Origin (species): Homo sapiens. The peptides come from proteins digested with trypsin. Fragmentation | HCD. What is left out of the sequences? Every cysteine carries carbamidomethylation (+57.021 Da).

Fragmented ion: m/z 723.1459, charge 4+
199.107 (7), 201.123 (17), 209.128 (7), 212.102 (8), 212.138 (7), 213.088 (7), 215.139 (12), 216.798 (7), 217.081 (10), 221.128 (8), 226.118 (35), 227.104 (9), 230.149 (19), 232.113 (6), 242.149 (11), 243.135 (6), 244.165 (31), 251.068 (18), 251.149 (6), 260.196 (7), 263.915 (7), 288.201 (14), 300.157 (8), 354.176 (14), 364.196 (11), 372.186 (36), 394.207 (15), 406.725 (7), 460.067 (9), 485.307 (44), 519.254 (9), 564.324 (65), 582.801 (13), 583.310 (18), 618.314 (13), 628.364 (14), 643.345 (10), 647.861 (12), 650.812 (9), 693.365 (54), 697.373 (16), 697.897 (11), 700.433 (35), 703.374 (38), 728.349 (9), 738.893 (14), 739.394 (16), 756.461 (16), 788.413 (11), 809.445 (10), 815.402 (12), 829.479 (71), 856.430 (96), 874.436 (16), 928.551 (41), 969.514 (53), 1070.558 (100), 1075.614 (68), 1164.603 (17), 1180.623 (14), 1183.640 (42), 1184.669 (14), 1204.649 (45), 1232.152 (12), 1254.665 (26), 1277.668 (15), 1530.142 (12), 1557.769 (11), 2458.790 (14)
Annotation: 564.324 y5 | 693.365 y6 +E | 856.430 y7 +Y | 969.514 y8 +I | 1070.558 y9 +T | 1183.640 y10 +L | 1232.152 y22++ | 230.149 b2 +TK | 697.373 b13++ | 212.138 b2-H2O | 372.186 internal-VTGN
Likeliest peptide: TKPVTGNLRPEEALQALTIYEGKFGR isolated at M+1, 90%
Chemical formula: C129H210N36O39 | Calculated monoisotopic mass: 2887.5556 Da | Explained intensity: 34% | Bond coverage: 9 of 25 | Organism: Homo sapiens | Measured neutral mass: 2888.554 Da (M+1 peak) | Order taken from the database: T1-K2, P3-V4, T5-A13, L14-A16, G22-R26